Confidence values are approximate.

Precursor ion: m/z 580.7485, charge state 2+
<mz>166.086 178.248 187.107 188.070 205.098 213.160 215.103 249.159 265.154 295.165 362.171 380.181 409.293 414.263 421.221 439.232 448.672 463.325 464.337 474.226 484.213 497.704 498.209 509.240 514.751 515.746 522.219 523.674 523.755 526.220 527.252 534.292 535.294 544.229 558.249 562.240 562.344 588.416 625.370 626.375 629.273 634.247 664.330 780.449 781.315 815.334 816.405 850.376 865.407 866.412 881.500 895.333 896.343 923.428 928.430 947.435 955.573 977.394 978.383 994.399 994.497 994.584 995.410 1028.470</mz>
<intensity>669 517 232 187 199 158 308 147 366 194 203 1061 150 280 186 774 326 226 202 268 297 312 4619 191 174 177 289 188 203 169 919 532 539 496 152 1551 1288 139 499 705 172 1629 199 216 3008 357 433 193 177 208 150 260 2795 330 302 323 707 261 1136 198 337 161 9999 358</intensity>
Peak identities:
166.09: y1
265.15: y2
380.18: y3
527.25: y4
634.25: b5
781.32: b6
896.34: b7
995.41: b8
362.17: y3-H2O
509.24: y4-H2O
977.39: b8-H2O
978.38: b8-NH3
187.11: internal-DV-CO
215.10: internal-DV
Possible peptides:
1. FQNDEFDVF: 99%
Mods: none
Theoretical neutral mass: 1159.4822 Da
Precursor mass error: +0.2 ppm
Bond coverage: 4 of 8
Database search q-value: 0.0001
Order not fixed by the main ion series: F1-E5

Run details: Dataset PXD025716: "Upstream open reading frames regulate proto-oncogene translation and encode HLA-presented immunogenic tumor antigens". The sample was sourced from Homo sapiens. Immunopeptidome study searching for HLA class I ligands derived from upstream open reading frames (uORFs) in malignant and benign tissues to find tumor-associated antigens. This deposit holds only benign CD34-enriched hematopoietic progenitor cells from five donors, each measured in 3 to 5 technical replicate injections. Sample conditions: material: CD34-enriched hematopoietic progenitor cells from mobilized blood; clinical group: benign (no hematological malignancy); extract: HLA class I peptides (W6/32 immunoaffinity); method: nano-LC-MS/MS, Orbitrap Fusion Lumos, CID, positive. There was no protease digestion in this experiment. Fragmentation technique: CID.